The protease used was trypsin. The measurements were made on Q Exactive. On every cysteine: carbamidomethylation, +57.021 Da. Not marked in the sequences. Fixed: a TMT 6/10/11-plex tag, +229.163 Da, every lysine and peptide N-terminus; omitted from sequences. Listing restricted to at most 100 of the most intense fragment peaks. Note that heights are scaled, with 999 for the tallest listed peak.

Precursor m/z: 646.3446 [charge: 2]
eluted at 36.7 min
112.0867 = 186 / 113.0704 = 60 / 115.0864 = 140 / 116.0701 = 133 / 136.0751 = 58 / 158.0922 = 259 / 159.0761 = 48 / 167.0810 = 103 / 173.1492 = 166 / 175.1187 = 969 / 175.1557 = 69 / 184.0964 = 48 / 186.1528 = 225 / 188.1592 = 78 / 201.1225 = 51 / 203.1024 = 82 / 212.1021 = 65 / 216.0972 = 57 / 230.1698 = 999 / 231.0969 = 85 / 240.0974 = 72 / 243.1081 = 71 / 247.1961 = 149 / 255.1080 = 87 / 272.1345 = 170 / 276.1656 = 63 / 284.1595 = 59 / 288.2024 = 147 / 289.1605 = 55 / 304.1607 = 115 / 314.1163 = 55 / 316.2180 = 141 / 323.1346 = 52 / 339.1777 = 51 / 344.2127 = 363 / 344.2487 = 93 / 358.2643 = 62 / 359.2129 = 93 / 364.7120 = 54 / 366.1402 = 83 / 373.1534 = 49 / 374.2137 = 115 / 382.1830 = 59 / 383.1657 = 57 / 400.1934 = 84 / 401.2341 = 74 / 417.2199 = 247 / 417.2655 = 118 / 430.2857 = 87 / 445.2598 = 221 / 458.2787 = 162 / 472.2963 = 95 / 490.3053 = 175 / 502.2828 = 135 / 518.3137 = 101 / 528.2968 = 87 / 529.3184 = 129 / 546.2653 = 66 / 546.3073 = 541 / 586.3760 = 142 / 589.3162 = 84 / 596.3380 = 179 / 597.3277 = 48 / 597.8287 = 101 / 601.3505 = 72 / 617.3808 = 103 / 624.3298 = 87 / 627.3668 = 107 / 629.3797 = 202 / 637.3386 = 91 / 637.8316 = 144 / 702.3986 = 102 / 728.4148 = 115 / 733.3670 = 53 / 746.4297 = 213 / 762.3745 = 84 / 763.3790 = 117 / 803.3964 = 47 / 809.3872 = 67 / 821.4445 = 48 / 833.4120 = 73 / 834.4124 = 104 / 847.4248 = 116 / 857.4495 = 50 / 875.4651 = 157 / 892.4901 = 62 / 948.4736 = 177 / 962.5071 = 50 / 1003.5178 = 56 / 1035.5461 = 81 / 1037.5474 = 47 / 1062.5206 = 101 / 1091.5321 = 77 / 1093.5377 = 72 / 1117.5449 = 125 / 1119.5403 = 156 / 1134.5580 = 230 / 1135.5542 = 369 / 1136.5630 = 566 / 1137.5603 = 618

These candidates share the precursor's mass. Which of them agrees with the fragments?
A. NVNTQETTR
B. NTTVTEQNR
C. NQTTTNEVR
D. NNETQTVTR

B: NTTVTEQNR.

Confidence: firm, 99%
Peak annotations: 112.0867 imm R-NH3; 158.0922 y1-NH3; 175.1187 y1; 230.1698 cleaved tag; 272.1345 y2-NH3; 289.1605 y2; 316.2180 a1; 344.2127 b1; 400.1934 y3-NH3; 417.2199 y3; 417.2655 a2; 445.2598 b2; 518.3137 a3; 528.2968 b3-H2O; 546.2653 y4; 546.3073 b3; 627.3668 b4-H2O; 637.3386 precursor-H2O^2; 637.8316 precursor-NH3^2; 728.4148 b5-H2O; 746.4297 b5; 847.4248 y7; 857.4495 b6-H2O; 875.4651 b6; 948.4736 y8; 1003.5178 b7